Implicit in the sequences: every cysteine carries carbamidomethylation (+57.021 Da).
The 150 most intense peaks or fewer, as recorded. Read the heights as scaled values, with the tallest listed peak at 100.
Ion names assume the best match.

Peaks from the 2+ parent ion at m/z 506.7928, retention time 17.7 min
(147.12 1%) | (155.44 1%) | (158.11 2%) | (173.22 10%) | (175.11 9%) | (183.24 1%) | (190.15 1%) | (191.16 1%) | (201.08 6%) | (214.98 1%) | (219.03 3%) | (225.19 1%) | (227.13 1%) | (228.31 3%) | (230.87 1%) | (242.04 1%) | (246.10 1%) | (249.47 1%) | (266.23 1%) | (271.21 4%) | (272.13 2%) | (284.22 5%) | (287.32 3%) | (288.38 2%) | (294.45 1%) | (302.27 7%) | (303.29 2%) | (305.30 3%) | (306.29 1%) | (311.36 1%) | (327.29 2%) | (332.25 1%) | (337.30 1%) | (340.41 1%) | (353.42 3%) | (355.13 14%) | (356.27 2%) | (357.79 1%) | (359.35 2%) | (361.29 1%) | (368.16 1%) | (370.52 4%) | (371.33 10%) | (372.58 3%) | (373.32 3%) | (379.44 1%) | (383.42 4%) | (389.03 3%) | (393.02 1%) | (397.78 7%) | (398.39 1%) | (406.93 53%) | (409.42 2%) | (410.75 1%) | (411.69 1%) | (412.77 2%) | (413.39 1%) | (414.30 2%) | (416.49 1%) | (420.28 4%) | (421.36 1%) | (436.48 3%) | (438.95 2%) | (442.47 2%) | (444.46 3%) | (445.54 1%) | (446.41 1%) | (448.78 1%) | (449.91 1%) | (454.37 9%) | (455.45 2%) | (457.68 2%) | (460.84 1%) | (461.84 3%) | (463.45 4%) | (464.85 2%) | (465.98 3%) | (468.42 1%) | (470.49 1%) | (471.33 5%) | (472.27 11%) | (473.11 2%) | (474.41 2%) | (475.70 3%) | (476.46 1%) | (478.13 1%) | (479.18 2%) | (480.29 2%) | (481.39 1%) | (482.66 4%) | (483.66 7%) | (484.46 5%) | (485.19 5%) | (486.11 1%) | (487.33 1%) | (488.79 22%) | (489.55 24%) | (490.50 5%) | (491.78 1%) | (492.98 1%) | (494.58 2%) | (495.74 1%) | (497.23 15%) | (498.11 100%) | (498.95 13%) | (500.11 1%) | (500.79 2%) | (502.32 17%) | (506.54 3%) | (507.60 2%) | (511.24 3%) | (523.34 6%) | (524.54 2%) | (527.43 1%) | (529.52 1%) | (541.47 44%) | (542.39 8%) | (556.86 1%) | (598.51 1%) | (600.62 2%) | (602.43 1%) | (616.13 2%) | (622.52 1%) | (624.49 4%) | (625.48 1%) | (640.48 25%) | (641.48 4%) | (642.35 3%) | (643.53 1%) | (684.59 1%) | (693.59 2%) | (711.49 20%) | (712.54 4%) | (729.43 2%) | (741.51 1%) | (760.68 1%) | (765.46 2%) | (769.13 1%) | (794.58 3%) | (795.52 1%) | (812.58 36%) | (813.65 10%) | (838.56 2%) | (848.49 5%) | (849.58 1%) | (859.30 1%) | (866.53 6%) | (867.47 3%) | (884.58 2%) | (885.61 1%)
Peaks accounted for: y3 +SHK 371.33, y5 +GI 541.47, y6 +V 640.48, y7 +A 711.49, y8 +T 812.58, y8(2+) 406.93, b3 +SLT 302.27, b4 +A 373.32, b5 +V 472.27, b9 866.53, y5-H2O 523.34, y7-H2O 693.59, y8-H2O 794.58, b5-H2O 454.37, b7-H2O 624.49, b9-H2O 848.49, a2 173.22, p-H2O(2+) 498.11, b5-H2O iso1 455.45, b5 iso1 473.11, y5-H2O iso1 524.54, y5 iso1 542.39, b7-H2O iso1 625.48, y6 iso1 641.48, y7 iso1 712.54, y8-H2O iso1 795.52, y8 iso1 813.65, b9-H2O iso1 849.58, b9 iso1 867.47
Top hit: SLTAVGISHK
Estimated probability: 99%
Theoretical neutral mass: 1011.5713 Da | Matched intensity: 53% | Bonds covered: 6 of 9 | Neutral mass: 1011.571 Da

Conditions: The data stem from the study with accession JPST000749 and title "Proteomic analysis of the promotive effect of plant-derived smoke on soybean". Protein extraction and digestion followed by LC-MS/MS on an LTQ Orbitrap. Sample conditions: organism: Glycine max (soybean). Proteins were digested with trypsin. The mass spectrometer used for acquisition was LTQ Orbitrap. The fragment scans are low resolution (about ±0.5 m/z).